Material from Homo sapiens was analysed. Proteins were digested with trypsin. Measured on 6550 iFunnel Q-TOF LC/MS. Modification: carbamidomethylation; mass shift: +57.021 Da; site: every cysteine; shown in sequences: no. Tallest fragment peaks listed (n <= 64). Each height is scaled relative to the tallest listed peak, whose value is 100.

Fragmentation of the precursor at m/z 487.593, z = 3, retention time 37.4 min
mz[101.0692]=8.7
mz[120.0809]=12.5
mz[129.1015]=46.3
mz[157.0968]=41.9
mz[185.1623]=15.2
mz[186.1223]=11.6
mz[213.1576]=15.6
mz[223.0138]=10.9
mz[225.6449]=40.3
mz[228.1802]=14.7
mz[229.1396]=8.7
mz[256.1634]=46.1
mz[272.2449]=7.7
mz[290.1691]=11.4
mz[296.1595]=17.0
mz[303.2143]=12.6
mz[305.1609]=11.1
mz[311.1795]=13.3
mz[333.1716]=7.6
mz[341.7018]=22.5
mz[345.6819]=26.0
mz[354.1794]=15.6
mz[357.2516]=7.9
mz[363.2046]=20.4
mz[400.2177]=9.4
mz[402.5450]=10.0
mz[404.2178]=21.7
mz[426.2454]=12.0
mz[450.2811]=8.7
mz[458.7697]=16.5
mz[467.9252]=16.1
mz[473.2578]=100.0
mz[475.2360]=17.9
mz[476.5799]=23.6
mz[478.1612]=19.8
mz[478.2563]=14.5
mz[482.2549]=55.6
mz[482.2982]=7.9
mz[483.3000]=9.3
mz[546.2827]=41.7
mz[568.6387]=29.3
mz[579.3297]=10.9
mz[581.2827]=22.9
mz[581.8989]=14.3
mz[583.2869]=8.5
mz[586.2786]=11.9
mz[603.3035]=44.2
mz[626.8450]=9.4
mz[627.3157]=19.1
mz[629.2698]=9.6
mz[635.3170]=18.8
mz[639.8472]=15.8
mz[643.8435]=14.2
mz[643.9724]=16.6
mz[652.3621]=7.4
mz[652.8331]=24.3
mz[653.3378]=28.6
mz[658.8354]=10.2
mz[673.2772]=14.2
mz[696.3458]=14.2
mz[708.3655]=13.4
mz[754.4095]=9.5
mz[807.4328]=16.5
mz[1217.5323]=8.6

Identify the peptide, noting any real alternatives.
[Carbamyl]-LVNHFVEEFKR
Reliability: 85%
Lower-ranked matches: something else, probability 15%

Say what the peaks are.
120.0809 -> imm. F; 129.1015 -> a1; 157.0968 -> b1; 225.6449 -> y3++; 256.1634 -> b2; 290.1691 -> y4++; 303.2143 -> y2; 345.6819 -> y5-H2O++; 404.2178 -> y6++; 450.2811 -> y3; 546.2827 -> y8++; 579.3297 -> y4; 603.3035 -> y9++; 635.3170 -> b10-NH3++; 643.8435 -> y10-H2O++; 652.8331 -> y10++; 653.3378 -> y10++ M+1; 708.3655 -> y5; 807.4328 -> y6